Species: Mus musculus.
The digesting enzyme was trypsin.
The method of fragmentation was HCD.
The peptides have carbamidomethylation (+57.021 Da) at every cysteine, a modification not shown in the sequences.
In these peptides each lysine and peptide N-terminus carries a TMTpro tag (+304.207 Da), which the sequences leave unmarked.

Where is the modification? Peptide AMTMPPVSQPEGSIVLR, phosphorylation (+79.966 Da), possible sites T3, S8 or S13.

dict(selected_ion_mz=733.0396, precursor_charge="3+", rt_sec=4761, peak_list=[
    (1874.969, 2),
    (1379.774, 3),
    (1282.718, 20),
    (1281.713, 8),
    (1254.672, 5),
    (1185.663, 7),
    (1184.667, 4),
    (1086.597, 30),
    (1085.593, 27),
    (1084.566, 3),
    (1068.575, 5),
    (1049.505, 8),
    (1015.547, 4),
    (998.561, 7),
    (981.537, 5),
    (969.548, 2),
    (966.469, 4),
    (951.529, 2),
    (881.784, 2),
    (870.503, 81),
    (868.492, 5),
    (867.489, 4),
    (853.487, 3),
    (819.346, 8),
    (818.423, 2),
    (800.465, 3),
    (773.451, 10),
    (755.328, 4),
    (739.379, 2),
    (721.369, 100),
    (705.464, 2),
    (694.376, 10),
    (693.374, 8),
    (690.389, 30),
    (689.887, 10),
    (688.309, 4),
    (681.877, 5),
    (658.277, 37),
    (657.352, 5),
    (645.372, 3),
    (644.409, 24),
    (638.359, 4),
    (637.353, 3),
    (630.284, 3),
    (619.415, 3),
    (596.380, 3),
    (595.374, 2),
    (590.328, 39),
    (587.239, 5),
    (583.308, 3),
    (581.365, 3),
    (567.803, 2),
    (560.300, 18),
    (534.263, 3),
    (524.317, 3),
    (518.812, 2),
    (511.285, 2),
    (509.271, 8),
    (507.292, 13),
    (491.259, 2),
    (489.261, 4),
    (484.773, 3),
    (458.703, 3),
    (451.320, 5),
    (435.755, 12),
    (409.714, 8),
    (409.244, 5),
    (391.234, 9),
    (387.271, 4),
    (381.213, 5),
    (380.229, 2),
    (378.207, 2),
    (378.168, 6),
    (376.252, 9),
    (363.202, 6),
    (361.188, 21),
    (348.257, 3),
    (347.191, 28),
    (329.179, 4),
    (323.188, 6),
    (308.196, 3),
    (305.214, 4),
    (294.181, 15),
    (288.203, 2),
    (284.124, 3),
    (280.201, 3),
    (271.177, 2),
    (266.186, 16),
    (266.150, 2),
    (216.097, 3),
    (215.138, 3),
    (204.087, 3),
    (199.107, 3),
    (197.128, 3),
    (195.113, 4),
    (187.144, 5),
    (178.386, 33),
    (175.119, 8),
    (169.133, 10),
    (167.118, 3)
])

The site is T3, and the peptide is written AMT[+79.9663]MPPVSQPEGSIVLR. The modification must be on T3, not on S8, to fit y13++ at 689.887, b4+ at 819.346 and y10+ at 1085.593. Modification at T3 explains y6+ at 644.409, y8+ at 870.503 and y10+ at 1085.593; modification at S13 does not.

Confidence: 99%
Identified fragments: 167.118 int PP-CO | 169.133 int PV-CO | 175.119 y1+ | 195.113 int PP | 197.128 int PV | 216.097 int SQ | 271.177 y2-NH3+ | 284.124 int PEG | 288.203 y2+ | 294.181 int PPV | 305.214 cleaved tag | 348.257 a1+ | 376.252 b1+ | 381.213 int PPVS | 387.271 y3+ | 435.755 y8++ | 507.292 b2+ | 509.271 int PPVSQ | 583.308 int PEGSIV | 590.328 b3-H3PO4+ | 644.409 y6+ | 688.309 b3+ | 689.887 y13++ | 721.369 b4-H3PO4+ | 773.451 y7+ | 818.423 b5-H3PO4+ | 819.346 b4+ | 870.503 y8+ | 981.537 y9-NH3+ | 998.561 y9+ | 1068.575 y10-NH3+ | 1085.593 y10+ | 1086.597 y10+ 13C | 1184.667 y11+ | 1281.713 y12+